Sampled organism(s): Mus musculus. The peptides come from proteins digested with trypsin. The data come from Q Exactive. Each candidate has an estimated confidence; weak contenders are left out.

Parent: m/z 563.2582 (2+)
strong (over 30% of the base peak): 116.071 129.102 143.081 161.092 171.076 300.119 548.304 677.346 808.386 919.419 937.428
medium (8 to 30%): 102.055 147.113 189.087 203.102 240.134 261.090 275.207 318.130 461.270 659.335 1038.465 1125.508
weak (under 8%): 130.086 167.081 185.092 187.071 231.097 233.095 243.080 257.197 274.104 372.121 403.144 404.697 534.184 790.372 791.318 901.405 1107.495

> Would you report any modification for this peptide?
Nope.

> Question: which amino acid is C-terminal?
K (lysine).

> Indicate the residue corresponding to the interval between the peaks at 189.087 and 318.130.
The residue mass of glutamate (E) is 129.043, which matches the gap of 129.043.

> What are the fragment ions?
m/z 102.055: immonium E
m/z 129.102: y1-H2O
m/z 130.086: y1-NH3
m/z 147.113: y1
m/z 161.092: a2
m/z 171.076: b2-H2O
m/z 187.071: internal GE
m/z 189.087: b2
m/z 203.102: internal TE-CO
m/z 231.097: internal TE
m/z 233.095: internal EM-CO
m/z 243.080: internal EM-H2O
m/z 257.197: y2-H2O
m/z 261.090: internal EM
m/z 274.104: internal ESG
m/z 275.207: y2
m/z 300.119: b3-H2O
m/z 318.130: b3
m/z 403.144: internal ESGE
m/z 404.697: y7++
m/z 461.270: y4
m/z 548.304: y5
m/z 659.335: y6-H2O
m/z 677.346: y6
m/z 790.372: y7-H2O
m/z 808.386: y7
m/z 919.419: y8-H2O
m/z 937.428: y8
m/z 1125.508: precursor

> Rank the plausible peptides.
STEMESGEKK (0.99)

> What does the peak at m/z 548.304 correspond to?
The peak at m/z 548.304 belongs to y5, i.e. the last 5 residues (SGEKK), charge 1+.

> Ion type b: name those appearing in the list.
b2 and b3.